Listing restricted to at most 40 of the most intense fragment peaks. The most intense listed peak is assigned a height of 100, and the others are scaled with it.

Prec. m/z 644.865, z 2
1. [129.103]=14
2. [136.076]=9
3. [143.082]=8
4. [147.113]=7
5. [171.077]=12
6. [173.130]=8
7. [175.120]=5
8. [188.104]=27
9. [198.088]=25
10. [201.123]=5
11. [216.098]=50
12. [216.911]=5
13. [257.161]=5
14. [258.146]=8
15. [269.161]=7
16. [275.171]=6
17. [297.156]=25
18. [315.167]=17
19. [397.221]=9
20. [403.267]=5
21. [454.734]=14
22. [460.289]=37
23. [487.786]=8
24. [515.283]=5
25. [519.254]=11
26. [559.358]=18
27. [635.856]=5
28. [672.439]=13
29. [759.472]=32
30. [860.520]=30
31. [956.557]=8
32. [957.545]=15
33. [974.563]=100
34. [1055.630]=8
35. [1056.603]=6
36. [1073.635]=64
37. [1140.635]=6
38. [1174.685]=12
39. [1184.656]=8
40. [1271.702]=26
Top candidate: NTVNTSLVGKQK (confident)
PTMs: none | Elemental formula: C54H97N17O19 | Bonds covered: 11 of 11 | Source protein: Coiled-coil domain-containing protein 66 (CCDC66, A2RUB6) | Protein's organism: Homo sapiens | Neutral mass: 1287.715 Da
Labelled peaks:
- y1-18, 129.103
- y1, 147.113
- TV-28 internal, 173.130
- a2, 188.104
- b2-18, 198.088
- TV internal, 201.123
- b2, 216.098
- y2-18, 257.161
- y2-17, 258.146
- y2, 275.171
- b3-18, 297.156
- b3, 315.167
- y3, 403.267
- y4, 460.289
- y9^2, 487.786
- y5, 559.358
- precursor-18^2, 635.856
- y6, 672.439
- y7, 759.472
- y8, 860.520
- y9-18, 956.557
- y9-17, 957.545
- y9, 974.563
- y10-18, 1055.630
- y10-17, 1056.603
- y10, 1073.635
- y11, 1174.685

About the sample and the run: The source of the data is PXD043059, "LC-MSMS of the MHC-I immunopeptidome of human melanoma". Sample species: Homo sapiens. The sample: extract: MHC class I immunoprecipitated peptides. Take into account that no protease digestion was applied to these peptides. Note that the instrument was orbitrap.